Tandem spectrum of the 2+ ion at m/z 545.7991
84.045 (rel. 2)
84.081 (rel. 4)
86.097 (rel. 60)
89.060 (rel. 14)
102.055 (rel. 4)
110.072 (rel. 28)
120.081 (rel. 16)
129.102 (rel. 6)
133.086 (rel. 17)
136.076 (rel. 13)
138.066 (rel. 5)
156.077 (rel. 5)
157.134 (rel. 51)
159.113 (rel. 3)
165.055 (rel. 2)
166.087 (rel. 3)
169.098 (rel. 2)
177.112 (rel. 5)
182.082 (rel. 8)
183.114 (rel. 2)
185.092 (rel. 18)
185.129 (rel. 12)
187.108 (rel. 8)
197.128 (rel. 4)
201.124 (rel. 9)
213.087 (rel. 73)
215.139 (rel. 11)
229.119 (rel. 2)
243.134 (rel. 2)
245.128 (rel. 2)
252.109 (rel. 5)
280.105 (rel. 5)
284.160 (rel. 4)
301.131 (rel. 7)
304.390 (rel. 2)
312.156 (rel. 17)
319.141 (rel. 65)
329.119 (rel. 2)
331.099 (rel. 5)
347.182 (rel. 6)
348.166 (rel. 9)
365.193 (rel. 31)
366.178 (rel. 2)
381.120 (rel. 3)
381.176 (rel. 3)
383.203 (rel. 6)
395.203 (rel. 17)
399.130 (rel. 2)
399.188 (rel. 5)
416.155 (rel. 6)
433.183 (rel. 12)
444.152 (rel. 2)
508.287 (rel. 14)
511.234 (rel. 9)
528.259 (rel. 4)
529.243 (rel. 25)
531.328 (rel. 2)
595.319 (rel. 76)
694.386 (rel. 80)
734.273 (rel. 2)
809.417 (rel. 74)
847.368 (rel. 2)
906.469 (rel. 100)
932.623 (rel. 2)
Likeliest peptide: ALPDVSLGRY
Match confidence: very high, 99%
Runners-up: none
Calculated mass: 1089.5819 Da
Mass error: +1.6 ppm
Explained intensity: 65%
Cleavages seen: 7 of 9
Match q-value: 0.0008
Source protein: Mucolipin-1 (MCOLN1, Q9GZU1)
Protein positions: 138-147
Species: Homo sapiens
Measured neutral mass: 1089.584 Da
Fragment ions: 906.469 is y(8) | 694.386 is y(6) | 595.319 is y(5) | 809.417 is y(7) | 213.087 is internal PD | 86.097 is imm. L/I | 157.134 is a(2) | 185.092 is internal PD-CO | 395.203 is y(3) | 312.156 is internal PDV | 508.287 is y(4) | 136.076 is imm. Y | 185.129 is b(2) | 201.124 is internal SL | 182.082 is y(1) | 187.108 is internal VS | 399.188 is internal PDVS | 159.113 is internal VS-CO | 183.114 is internal SL-H2O | 169.098 is internal VS-H2O

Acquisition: The sample was prepared from Homo sapiens. No protease was added before measurement. Source instrument: orbitrap.